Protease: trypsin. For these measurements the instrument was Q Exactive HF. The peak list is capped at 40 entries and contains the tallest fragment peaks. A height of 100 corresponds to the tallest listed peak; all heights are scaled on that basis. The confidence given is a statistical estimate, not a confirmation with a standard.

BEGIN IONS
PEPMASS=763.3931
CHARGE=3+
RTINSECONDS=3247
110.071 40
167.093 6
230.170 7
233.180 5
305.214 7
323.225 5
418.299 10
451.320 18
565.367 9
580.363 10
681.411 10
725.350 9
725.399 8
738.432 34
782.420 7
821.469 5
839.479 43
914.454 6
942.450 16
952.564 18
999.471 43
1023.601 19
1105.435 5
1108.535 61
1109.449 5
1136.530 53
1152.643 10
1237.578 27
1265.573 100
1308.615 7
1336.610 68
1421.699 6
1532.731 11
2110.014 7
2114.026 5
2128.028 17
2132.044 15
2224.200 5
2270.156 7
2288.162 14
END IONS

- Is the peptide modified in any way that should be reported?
  Yes, a TMTpro tag on the N-terminus, carbamidomethylation on C3, carbamidomethylation on C5 and a TMTpro tag on K15.

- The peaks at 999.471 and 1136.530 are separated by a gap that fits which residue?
  A difference of 137.059 is observed; it matches histidine (H), residue mass 137.059.

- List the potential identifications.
  #1 (+304.21)-LFC(+57.02)GC(+57.02)GHEALTGTEK(+304.21) 99%

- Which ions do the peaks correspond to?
  451.320 (y1) | 580.363 (y2) | 681.411 (y3) | 738.432 (y4) | 839.479 (y5) | 952.564 (y6) | 1023.601 (y7) | 1152.643 (y8) | 418.299 (b1) | 565.367 (b2) | 725.399 (b3) | 782.420 (b4) | 942.450 (b5) | 999.471 (b6) | 1136.530 (b7) | 1265.573 (b8) | 1336.610 (b9) | 725.350 (b10^2) | 821.469 (y5-18) | 1532.731 (b11-18) | 914.454 (a5) | 1108.535 (a7) | 1237.578 (a8) | 1308.615 (a9) | 2288.162 (precursor) | 110.071 (immonium H) | 305.214 (tag ion)